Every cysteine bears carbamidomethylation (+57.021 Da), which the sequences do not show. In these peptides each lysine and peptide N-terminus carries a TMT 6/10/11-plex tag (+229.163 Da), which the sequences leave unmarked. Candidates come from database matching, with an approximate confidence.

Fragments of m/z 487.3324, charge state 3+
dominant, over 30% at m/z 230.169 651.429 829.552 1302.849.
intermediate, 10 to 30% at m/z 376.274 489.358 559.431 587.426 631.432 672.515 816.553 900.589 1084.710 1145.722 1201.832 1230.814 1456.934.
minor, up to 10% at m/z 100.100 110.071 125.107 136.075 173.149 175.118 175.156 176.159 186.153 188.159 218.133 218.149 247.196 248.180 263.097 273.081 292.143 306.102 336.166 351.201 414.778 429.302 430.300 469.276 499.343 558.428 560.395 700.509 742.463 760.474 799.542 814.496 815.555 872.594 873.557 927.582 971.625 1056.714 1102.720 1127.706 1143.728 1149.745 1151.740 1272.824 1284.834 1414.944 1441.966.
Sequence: KIEAALK, 0.60; or KLEAALK, 0.40
I/L variants: identical fragment masses.
Labelled peaks under the best match:
- intact tag, 230.17
- y1, 376.27
- y2, 489.36
- a1, 559.43
- y3, 560.40
- b1, 587.43
- y4, 631.43
- a2, 672.52
- b2, 700.51
- y5-H2O, 742.46
- y5, 760.47
- b3, 829.55
- a4, 872.59
- y6, 873.56
- b4, 900.59
- b5, 971.63
- a6, 1056.71
- b6, 1084.71

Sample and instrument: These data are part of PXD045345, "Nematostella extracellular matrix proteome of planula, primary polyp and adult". Sample species: Nematostella vectensis. Recorded for this sample: material: decellularized mesoglea (extracellular matrix). Proteolysis was carried out with trypsin. Analysis was carried out on Q Exactive.